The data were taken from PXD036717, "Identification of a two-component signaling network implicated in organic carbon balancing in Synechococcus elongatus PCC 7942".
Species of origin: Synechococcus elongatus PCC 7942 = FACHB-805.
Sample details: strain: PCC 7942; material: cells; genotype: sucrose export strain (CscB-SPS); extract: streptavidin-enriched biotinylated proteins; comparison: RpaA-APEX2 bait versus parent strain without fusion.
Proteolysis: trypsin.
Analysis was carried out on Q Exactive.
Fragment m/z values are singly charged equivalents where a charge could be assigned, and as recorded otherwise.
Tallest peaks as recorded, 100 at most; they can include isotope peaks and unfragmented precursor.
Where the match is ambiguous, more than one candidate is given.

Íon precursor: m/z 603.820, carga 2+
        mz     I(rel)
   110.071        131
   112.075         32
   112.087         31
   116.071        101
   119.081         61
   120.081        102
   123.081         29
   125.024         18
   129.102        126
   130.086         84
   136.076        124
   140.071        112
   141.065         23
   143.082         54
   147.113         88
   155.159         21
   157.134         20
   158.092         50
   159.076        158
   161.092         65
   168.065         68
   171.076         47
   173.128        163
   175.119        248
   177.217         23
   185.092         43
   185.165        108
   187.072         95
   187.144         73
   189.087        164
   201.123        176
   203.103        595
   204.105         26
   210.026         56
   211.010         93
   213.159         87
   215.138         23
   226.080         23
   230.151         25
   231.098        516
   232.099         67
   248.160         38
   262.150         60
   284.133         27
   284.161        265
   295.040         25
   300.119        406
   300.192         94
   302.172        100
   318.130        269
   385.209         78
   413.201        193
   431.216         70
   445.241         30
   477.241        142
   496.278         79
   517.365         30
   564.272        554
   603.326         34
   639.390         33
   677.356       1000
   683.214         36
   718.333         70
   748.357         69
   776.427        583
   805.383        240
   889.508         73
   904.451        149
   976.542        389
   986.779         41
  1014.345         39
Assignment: TQ[+0.9840]SLVISSQSR
Confidence: very strong, 99%
Runners-up: none
Monoisotopic mass: 1205.6252 Da; Matched intensity: 63%; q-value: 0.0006; Protein: D-fructose 1,6-bisphosphatase class 2/sedoheptulose 1,7-bisphosphatase (Synpcc7942_0505, Q31QY2); Protein positions: 315-325; Organism: Synechococcus elongatus
Assigned peaks: imm. R-NH3 at 112.09; y1-NH3 at 158.09; internal SL-CO at 173.13; y1 at 175.12; internal LV-CO at 185.17; internal SL at 201.12; a2 at 203.10; a2 13C at 204.11; internal LV at 213.16; b2 at 231.10; b2 13C at 232.10; y2 at 262.15; b3-H2O at 300.12; internal SLV at 300.19; b3 at 318.13; b4-H2O at 413.20; b4 at 431.22; y4 at 477.24; y5 at 564.27; y6 at 677.36; y7 at 776.43; y8 at 889.51; y9 at 976.54